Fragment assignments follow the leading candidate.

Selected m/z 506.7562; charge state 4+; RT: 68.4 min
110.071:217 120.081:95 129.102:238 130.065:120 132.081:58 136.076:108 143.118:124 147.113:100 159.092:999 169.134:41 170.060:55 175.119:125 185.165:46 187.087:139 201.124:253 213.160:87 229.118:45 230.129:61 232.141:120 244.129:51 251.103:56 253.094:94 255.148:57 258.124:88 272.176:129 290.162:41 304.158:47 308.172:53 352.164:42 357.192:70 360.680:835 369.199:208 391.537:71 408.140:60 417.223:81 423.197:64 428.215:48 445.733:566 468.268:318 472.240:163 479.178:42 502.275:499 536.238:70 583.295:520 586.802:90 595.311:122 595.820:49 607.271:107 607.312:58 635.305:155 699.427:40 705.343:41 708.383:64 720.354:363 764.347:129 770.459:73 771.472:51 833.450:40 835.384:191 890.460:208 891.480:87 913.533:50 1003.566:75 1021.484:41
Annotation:
y(1): 175.12
y(2): 232.14
y(3): 369.20
y(4): 468.27
y(5): 583.30
y(6): 720.35
y(6) 2+: 360.68
y(7) 2+: 417.22
y(8): 890.46
y(8) 2+: 445.73
y(9) 2+: 502.28
y(10) 2+: 595.31
b(2): 229.12
b(4): 472.24
b(5): 635.31
b(6): 764.35
b(7): 835.38
y(6)-NH3 2+: 352.16
y(10)-NH3 2+: 586.80
a(2): 201.12
a(5): 607.31
internal AW-CO: 230.13
internal KD: 244.13
internal HD: 253.09
internal AW: 258.12
internal GIH: 308.17
internal WLG: 357.19
internal DYE: 408.14
internal GIHD: 423.20
internal DYEA: 479.18
internal KDYE: 536.24
imm. H: 110.07
imm. Y: 136.08
imm. W: 159.09
Proposed peptide: DLKDYEAWLGIHDVHGR (99%)
Monoisotopic mass: 2022.9912 Da | Cleavages seen: 14 of 16 | Source protein: Hepatocyte growth factor (HGF, P14210) | Observed mass: 2022.996 Da | Order not shown by the fragments: D1-L2, K3-D4

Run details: The biological material was derived from Homo sapiens. Experimental condition: clinical group: histologically normal; time: adult; material: adrenal gland; extract: SDS-PAGE gel protein fractionation; method: gel fractionation, LTQ Orbitrap Elite; fraction: 18. Digestion: trypsin. Ions fragmented via HCD.